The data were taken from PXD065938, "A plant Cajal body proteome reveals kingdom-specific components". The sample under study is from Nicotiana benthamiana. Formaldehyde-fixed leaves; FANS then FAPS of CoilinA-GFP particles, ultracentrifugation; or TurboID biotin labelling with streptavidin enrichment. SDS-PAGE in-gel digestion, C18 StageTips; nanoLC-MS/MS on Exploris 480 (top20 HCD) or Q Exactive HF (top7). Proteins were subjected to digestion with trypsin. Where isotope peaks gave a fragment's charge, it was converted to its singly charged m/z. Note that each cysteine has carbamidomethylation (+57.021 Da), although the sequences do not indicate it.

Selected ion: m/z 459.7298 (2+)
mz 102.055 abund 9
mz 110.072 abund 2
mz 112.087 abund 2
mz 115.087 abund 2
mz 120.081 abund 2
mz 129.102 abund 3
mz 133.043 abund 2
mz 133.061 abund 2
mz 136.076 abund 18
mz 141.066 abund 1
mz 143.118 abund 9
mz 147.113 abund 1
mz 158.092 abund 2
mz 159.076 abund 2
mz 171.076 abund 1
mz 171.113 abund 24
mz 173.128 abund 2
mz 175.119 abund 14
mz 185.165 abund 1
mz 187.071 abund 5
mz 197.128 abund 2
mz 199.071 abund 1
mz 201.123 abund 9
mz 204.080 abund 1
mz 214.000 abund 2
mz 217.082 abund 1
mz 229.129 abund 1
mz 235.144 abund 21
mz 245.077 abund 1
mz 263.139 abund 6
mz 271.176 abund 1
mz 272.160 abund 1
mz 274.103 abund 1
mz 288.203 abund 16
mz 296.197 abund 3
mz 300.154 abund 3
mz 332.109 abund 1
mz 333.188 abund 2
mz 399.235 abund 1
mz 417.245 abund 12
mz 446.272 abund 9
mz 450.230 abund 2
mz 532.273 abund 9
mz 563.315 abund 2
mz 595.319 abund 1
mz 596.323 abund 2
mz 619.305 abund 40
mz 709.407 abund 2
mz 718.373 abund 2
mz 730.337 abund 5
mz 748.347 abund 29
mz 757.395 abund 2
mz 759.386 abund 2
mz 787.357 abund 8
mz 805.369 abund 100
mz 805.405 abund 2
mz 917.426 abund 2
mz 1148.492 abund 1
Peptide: LGESDELR
Confidence: very strong, 99%
Modified residues: none
Precursor mass error: -0.4 ppm
Share of listed intensity explained: 72%
Cleavages seen: 7 of 7
Neutral mass: 917.445 Da
Order taken from the database: none
Annotated peaks:
mz 102.055 abund 9 <imm. E>
mz 110.072 abund 2 <unassigned>
mz 112.087 abund 2 <imm. R-17>
mz 115.087 abund 2 <unassigned>
mz 120.081 abund 2 <unassigned>
mz 129.102 abund 3 <unassigned>
mz 133.043 abund 2 <unassigned>
mz 133.061 abund 2 <unassigned>
mz 136.076 abund 18 <unassigned>
mz 141.066 abund 1 <unassigned>
mz 143.118 abund 9 <a2>
mz 147.113 abund 1 <unassigned>
mz 158.092 abund 2 <y1-17>
mz 159.076 abund 2 <int. GE-28>
mz 171.076 abund 1 <unassigned>
mz 171.113 abund 24 <b2>
mz 173.128 abund 2 <unassigned>
mz 175.119 abund 14 <y1>
mz 185.165 abund 1 <unassigned>
mz 187.071 abund 5 <int. GE>
mz 197.128 abund 2 <unassigned>
mz 199.071 abund 1 <int. ES-18>
mz 201.123 abund 9 <unassigned>
mz 204.080 abund 1 <unassigned>
mz 214.000 abund 2 <unassigned>
mz 217.082 abund 1 <int. ES>
mz 229.129 abund 1 <unassigned>
mz 235.144 abund 21 <unassigned>
mz 245.077 abund 1 <int. DE>
mz 263.139 abund 6 <unassigned>
mz 271.176 abund 1 <y2-17>
mz 272.160 abund 1 <a3>
mz 274.103 abund 1 <int. GES>
mz 288.203 abund 16 <y2>
mz 296.197 abund 3 <unassigned>
mz 300.154 abund 3 <b3>
mz 332.109 abund 1 <int. ESD>
mz 333.188 abund 2 <unassigned>
mz 399.235 abund 1 <y3-18>
mz 417.245 abund 12 <y3>
mz 446.272 abund 9 <unassigned>
mz 450.230 abund 2 <unassigned>
mz 532.273 abund 9 <y4>
mz 563.315 abund 2 <unassigned>
mz 595.319 abund 1 <unassigned>
mz 596.323 abund 2 <unassigned>
mz 619.305 abund 40 <y5>
mz 709.407 abund 2 <unassigned>
mz 718.373 abund 2 <unassigned>
mz 730.337 abund 5 <y6-18>
mz 748.347 abund 29 <y6>
mz 757.395 abund 2 <unassigned>
mz 759.386 abund 2 <unassigned>
mz 787.357 abund 8 <y7-18>
mz 805.369 abund 100 <y7>
mz 805.405 abund 2 <unassigned>
mz 917.426 abund 2 <unassigned>
mz 1148.492 abund 1 <unassigned>